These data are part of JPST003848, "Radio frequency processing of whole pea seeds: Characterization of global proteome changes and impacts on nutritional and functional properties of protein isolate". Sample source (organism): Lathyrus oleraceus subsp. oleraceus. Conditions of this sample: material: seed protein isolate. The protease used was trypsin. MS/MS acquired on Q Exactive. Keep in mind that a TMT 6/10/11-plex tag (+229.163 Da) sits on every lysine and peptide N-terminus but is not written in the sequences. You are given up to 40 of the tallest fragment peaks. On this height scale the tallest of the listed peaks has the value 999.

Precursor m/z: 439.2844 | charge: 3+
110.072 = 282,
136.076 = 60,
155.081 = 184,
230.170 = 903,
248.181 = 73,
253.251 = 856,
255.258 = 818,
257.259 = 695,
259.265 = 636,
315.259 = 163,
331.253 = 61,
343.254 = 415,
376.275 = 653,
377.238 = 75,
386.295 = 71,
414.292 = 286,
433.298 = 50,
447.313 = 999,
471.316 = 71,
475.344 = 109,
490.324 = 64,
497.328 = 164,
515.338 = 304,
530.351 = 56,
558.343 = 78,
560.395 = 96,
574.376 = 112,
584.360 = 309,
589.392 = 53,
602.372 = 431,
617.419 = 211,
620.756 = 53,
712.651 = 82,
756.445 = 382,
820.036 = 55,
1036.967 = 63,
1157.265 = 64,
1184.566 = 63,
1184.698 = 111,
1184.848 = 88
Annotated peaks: y1 +K = 376.275, y2 +A = 447.313, y3 +I = 560.395, y4 +G = 617.419, b1 +I = 343.254, b2 +A = 414.292, b3 +T = 515.338, b4 +S = 602.372, b6 +PG = 756.445, b3-H2O = 497.328, b4-H2O = 584.360, a1 = 315.259, a2 = 386.295, a4 = 574.376, int(PG) = 155.081, whole tag = 230.170
Peptide: IATSPGIAK
ID confidence: 0.99
Runners-up: none
Share of listed intensity explained: 55%; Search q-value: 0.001; Protein match: Endoglucanase (KIW84_014684, A0A9D5GZR1); Location: 352-360; Protein's organism: Pisum sativum